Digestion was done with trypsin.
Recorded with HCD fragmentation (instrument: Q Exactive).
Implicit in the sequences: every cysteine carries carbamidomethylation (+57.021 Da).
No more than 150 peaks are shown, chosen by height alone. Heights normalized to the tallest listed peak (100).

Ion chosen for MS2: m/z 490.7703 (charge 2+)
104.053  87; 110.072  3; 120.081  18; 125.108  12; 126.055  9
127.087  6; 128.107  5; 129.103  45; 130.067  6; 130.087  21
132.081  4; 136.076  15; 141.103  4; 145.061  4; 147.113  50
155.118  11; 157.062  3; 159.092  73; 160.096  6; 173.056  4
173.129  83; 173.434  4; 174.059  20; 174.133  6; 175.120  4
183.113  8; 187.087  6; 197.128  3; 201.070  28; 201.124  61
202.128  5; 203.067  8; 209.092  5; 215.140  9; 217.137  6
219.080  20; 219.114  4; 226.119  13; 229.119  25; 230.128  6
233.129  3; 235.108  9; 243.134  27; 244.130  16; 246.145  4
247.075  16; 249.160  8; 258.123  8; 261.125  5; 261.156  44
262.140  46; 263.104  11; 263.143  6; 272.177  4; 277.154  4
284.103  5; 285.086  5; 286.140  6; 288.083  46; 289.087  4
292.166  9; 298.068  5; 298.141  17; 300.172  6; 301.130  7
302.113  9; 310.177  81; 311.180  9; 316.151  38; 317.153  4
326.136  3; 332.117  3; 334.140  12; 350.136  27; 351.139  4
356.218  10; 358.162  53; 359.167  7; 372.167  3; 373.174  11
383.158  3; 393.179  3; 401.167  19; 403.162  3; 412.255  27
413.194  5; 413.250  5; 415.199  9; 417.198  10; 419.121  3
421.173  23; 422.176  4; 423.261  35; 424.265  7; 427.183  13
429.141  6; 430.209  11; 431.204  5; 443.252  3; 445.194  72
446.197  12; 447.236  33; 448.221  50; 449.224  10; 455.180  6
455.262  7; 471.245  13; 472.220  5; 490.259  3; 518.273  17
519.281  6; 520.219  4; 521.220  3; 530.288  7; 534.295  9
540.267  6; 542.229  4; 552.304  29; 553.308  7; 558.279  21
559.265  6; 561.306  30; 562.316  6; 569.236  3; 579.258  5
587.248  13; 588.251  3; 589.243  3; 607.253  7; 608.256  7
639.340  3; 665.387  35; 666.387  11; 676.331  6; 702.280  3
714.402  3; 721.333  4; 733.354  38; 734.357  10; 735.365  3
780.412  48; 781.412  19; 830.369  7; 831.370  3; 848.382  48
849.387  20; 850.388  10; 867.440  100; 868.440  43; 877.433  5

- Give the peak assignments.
  147.113: y1, 310.177: y2, 423.261: y3, 552.304: y4, 665.387: y5, 780.412: y6, 201.124: b2, 316.151: b3, 558.279: b5, 129.103: y1-H2O, 130.087: y1-NH3, 292.166: y2-H2O, 534.295: y4-H2O, 183.113: b2-H2O, 298.141: b3-H2O, 540.267: b5-H2O, 173.129: a2, 530.288: a5, 356.218: internal IEI, 358.162: internal DIE, 445.194: internal SDIE, 471.245: internal DIEI, 519.281: internal IEIY, 136.076: imm(Y), 174.133: a2+i, 202.128: b2+i, 311.180: y2+i, 317.153: b3+i, 359.167: internal DIE+i, 424.265: y3+i, 446.197: internal SDIE+i, 553.308: y4+i, 666.387: y5+i, 781.412: y6+i

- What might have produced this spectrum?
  {"LSDIEIYK": "99%"}

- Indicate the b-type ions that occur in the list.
  b2, b3 and b5.

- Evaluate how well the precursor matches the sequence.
  Since the calculated m/z is 490.7686, the error works out to +3.5 ppm.

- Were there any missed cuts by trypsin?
  No site was missed.

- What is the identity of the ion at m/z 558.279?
  m/z 558.279 is assigned as b5, that is, the first 5 residues (LSDIE), charge 1+.